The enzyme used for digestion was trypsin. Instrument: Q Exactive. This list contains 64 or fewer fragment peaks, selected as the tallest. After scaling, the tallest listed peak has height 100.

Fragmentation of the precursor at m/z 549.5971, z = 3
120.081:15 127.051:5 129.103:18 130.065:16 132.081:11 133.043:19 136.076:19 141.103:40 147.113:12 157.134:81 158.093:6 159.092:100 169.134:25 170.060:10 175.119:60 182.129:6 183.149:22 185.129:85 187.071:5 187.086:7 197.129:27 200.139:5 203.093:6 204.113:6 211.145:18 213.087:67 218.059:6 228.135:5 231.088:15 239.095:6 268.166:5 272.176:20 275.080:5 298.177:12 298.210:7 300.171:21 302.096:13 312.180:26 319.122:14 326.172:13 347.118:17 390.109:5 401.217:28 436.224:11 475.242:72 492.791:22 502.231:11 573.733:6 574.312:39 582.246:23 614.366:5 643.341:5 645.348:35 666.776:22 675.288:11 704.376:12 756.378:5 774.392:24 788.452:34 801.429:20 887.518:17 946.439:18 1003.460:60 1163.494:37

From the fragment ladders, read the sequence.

Taking the precursor at m/z 549.5971 with its charge of 3+, we get a neutral mass of 1645.769 Da.

Stepping through the y ions from the C-terminus, beginning from water plus a proton (19.018):
y1 175.119: +156.101 = R
y2 312.180: +137.061 = H
y3 475.242: +163.062 = Y
y4 574.312: +99.070 = V
y5 645.348: +71.036 = A
y6 774.392: +129.044 = E
y8 946.439: +172.047 = a gap, perhaps D + G
y9 1003.460: +57.021 = G
y10 1163.494: +160.034 = C(+57.02)
Subtracting the last y ion from MH+: 483.28 = an unassigned stretch

Take a proton (1.007) as the start and read the b series from the N-terminus:
b2 185.129: +184.122 = a gap, perhaps A + L/I
b3 298.210: +113.081 = L/I

Given the precursor mass, the b ion at 298.210 and the y ion at 1163.494 break bonds that are 186.08 apart: W

Partial sequence: {184.122}LWC(cam)G{172.047}EAVYHR. I and L are not distinguished.

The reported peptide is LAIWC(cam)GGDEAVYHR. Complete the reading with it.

Gap 184.122 -> LA (184.121)
Gap 172.047 -> GD (172.048)
Total: 1645.767 Da calculated, 1645.769 Da from the precursor.

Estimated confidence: very strong
Interpreted peaks: 133.04 imm(C(cam)), 136.08 imm(Y), 157.13 a2, 158.09 y1-NH3, 159.09 imm(W), 175.12 y1, 185.13 b2, 218.06 internal C(cam)G, 272.18 internal IW-CO, 275.08 internal C(cam)GG, 298.21 b3, 300.17 internal IW, 312.18 y2, 319.12 internal WC(cam)-CO, 347.12 internal WC(cam), 390.11 internal C(cam)GGD, 475.24 y3, 502.23 y9^2, 573.73 y10-NH3^2, 574.31 y4, 582.25 y10^2, 645.35 y5, 666.78 y11-NH3^2, 675.29 y11^2, 756.38 y6-H2O, 774.39 y6, 946.44 y8, 1003.46 y9, 1163.49 y10